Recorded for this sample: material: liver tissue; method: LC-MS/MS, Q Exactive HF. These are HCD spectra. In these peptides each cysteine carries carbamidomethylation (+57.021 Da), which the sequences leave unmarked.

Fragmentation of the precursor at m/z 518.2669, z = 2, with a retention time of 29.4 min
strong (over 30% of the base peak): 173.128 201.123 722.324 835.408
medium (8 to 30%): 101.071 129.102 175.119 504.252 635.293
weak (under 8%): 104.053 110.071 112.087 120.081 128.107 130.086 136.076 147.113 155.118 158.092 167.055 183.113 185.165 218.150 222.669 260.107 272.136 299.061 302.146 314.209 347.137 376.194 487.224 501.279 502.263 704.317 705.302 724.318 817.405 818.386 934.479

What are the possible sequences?
TVLSMQSNR
Certainty: very high, 99%

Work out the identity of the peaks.
173.128 -> a2 | 835.408 -> y7 | 722.324 -> y6 | 201.123 -> b2 | 635.293 -> y5 | 175.119 -> y1 | 101.071 -> Imm-Q | 504.252 -> y4 | 487.224 -> y4-NH3 | 376.194 -> y3 | 818.386 -> y7-NH3 | 104.053 -> Imm-M | 817.405 -> y7-H2O | 158.092 -> y1-NH3 | 705.302 -> y6-NH3 | 260.107 -> int MQ | 272.136 -> y2-NH3 | 704.317 -> y6-H2O | 183.113 -> b2-H2O | 934.479 -> y8 | 112.087 -> Imm-R-NH3 | 314.209 -> b3 | 347.137 -> int SMQ

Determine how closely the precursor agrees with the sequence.
Compared with the calculated m/z (518.2662), the error amounts to +1.3 ppm.

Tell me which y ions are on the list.
y1, y3, y4, y5, y6, y7 and y8.

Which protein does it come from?
Protein phosphatase 1 regulatory subunit 7 (PPP1R7, Q15435), residues 233 to 241.

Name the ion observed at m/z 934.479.
It is y8 at m/z 934.479: the last 8 residues (VLSMQSNR), charge 1+.